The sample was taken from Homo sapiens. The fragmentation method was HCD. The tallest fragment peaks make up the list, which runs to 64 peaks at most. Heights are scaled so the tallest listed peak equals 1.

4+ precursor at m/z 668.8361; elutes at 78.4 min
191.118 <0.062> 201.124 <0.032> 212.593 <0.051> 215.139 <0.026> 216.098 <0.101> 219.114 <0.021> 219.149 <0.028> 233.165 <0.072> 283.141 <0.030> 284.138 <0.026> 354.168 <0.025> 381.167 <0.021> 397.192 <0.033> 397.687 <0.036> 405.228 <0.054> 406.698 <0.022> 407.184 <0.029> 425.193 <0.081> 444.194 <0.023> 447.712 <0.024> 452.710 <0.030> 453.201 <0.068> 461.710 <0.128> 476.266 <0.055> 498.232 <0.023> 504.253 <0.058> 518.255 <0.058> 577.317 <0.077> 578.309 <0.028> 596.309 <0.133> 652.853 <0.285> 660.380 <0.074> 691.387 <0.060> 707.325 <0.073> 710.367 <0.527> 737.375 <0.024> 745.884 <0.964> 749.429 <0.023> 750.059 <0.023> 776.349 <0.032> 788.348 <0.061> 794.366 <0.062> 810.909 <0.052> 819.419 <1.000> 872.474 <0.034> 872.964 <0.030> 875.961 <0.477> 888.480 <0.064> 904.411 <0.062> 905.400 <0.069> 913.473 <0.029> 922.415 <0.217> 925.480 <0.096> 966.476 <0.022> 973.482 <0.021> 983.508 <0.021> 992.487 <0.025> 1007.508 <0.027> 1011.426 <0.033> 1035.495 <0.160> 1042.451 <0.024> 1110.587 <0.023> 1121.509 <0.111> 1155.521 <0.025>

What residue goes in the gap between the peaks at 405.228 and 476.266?
A difference of 71.038 is observed; it matches alanine (A), residue mass 71.037.

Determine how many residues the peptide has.
It has 23 residues.

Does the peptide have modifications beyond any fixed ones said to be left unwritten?
No modification to report.

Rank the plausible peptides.
WTHPGQSQLFADLSREELTAVMR
Posterior probability: 99%
Runners-up: none close

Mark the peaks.
mz,ion
405.23,y3
476.27,y4
577.32,y5
596.31,y10++
652.85,y11++
710.37,y12++
745.88,y13++
819.42,y14++
875.96,y15++
983.51,y17++
750.06,y20+++
425.19,b3
707.33,b6
354.17,b6++
794.37,b7
397.69,b7++
922.42,b8
461.71,b8++
1035.50,b9
518.26,b9++
737.38,y13-NH3++
810.91,y14-NH3++
407.18,b3-H2O
776.35,b7-H2O
904.41,b8-H2O
905.40,b8-NH3
452.71,b8-H2O++
453.20,b8-NH3++
397.19,a3
1007.51,a9
191.12,internal-FA-CO
201.12,internal-LS
215.14,internal-LT
216.10,internal-QS
219.11,internal-FA
283.14,internal-PGQ
498.23,internal-PGQSQ